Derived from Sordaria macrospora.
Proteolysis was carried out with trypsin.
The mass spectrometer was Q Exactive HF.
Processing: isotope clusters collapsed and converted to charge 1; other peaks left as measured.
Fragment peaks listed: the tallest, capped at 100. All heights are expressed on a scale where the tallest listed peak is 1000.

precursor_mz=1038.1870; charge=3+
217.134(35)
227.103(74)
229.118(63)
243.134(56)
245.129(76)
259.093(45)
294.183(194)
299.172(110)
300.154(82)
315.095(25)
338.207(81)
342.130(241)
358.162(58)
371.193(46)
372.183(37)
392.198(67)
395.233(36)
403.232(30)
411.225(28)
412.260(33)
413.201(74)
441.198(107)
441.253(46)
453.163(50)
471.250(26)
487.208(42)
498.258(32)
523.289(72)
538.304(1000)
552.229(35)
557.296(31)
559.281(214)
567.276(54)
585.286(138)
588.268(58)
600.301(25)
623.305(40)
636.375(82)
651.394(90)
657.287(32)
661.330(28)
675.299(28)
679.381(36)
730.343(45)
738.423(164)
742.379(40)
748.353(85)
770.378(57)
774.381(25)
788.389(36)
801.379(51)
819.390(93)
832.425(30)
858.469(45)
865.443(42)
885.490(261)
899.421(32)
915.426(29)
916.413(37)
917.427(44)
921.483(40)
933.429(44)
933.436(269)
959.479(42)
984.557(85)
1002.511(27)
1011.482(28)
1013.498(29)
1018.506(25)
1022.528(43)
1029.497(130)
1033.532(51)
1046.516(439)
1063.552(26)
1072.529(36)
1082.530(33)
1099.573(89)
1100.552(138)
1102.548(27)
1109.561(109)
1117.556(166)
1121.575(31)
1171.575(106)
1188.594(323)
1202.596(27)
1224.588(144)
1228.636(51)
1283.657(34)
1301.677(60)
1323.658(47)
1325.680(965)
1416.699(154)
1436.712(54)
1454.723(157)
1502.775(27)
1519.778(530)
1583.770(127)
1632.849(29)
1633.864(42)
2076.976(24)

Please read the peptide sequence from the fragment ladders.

Precursor m/z = 1038.1870, charge = 3+, neutral mass = 3111.539 Da.

y series (read from the C-terminus; start 19.018, water plus a proton):
y2 294.183: +275.165 = possibly F + K (order not shown)
y3 441.253: +147.070 = F
y4 538.304: +97.051 = P
y5 651.394: +113.090 = L/I
y6 738.423: +87.029 = S
y7 885.490: +147.067 = F
y8 984.557: +99.067 = V
y9 1099.573: +115.016 = D
y11 1325.680: +226.107 = possibly E + P (order not shown)
y12 1454.723: +129.043 = E
y13 1583.770: +129.047 = E
From the final y ion to the whole peptide (MH+): 1528.78 = a gap (residues unknown)

b series, read from the N-terminus, starting from a proton (1.007):
b? 585.286: +584.279 = a gap (residues unknown)
b? 748.353: +163.067 = Y
b? 819.390: +71.037 = A
b? 933.429: +114.039 = N
b? 1046.516: +113.087 = L/I
b? 1117.556: +71.040 = A
b? 1188.594: +71.038 = A
b? 1301.677: +113.083 = L/I
b? 1416.699: +115.022 = D

b 1416.699 plus y 1583.770 differs from the neutral mass plus two protons by 113.08 = L/I

What the steps support is <584.279>YANLAALDLEE<226.107>DVFSLPF<275.165>; they leave the rest open. Each L may be isoleucine.

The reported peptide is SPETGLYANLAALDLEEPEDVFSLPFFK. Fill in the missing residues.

The gap of 584.279 is SPETGL, calculated 584.281.
The gap of 226.107 is PE, calculated 226.095.
The gap of 275.165 is FK, calculated 275.163.
Total: 3111.533 Da calculated, 3111.539 Da from the precursor.

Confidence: 99%
Peaks accounted for: {"PF-CO internal": 217.134, "PE internal": 227.103, "LD internal": 229.118, "LE internal": 243.134, "PF internal": 245.129, "EE internal": 259.093, "y2+": 294.183, "ANL internal": 299.172, "ALD internal": 300.154, "PED internal": 342.130, "DLE internal": 358.162, "AALD internal": 371.193, "PFF internal": 392.198, "PEDV internal": 441.198, "y3+": 441.253, "LDLE internal": 471.250, "DLEE internal": 487.208, "PETGL internal": 498.258, "y4+": 538.304, "a6+": 557.296, "b6-H2O+": 567.276, "b6+": 585.286, "PEDVF internal": 588.268, "y5+": 651.394, "PEDVFS internal": 675.299, "b7-H2O+": 730.343, "y6+": 738.423, "b7+": 748.353, "b8-H2O+": 801.379, "b8+": 819.390, "y7+": 885.490, "b9-H2O+": 915.426, "b9-NH3+": 916.413, "b9+": 933.429, "y8+": 984.557, "b10-NH3+": 1029.497, "b10+": 1046.516, "y9+": 1099.573, "b11+": 1117.556, "b12-NH3+": 1171.575, "b12+": 1188.594, "y10+": 1228.636, "b13-H2O+": 1283.657, "b13+": 1301.677, "y11+": 1325.680, "b14+": 1416.699, "y12-H2O+": 1436.712, "y12+": 1454.723, "y13+": 1583.770}